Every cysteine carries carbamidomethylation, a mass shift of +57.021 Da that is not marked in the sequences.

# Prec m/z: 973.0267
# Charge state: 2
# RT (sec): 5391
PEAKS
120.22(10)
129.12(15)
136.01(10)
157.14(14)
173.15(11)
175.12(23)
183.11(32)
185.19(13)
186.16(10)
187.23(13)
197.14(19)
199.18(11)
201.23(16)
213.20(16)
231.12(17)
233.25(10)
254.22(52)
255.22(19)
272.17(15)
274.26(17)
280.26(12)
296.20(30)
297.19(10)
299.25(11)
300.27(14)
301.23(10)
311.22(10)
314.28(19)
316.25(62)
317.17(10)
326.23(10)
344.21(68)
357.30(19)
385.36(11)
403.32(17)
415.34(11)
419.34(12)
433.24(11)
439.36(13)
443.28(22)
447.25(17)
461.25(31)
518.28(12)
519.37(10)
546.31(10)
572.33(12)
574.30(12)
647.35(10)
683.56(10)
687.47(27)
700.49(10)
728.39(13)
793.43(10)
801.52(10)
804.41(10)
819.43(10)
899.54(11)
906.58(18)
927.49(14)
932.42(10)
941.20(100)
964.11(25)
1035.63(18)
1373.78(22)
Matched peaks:
  120.22 F immonium
  157.14 y1-H2O
  175.12 y1
  213.20 b2-H2O
  231.12 b2
  274.26 y2
  316.25 a3
  326.23 b3-H2O
  344.21 b3
  403.32 y3
  415.34 a4
  443.28 b4
  518.28 y4
  572.33 b5
  687.47 y11²⁺
  793.43 y6
  801.52 y13²⁺
  906.58 y7
  964.11 p-H2O²⁺
  1035.63 y8
  1373.78 y11
Candidate sequences:
1) [Acetyl]-MGLVEPLKELFKDEVR, probability 0.99
Modifications: acetylation on the N-terminus
Cleavages seen: 11 of 15
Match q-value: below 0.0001
Precursor neutral mass: 1944.039 Da
Order not fixed by the main ion series: M1-G2, P6-K8, F11-K12

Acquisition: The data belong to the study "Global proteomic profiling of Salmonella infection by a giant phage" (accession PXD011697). The sample: organism: Salmonella enterica serovar Typhimurium; material: cells; medium: M9CA medium with glucose. Digestion was done with trypsin. Instrument: Orbitrap Fusion Lumos. Low-resolution MS/MS; allow 0.5 m/z on fragment masses.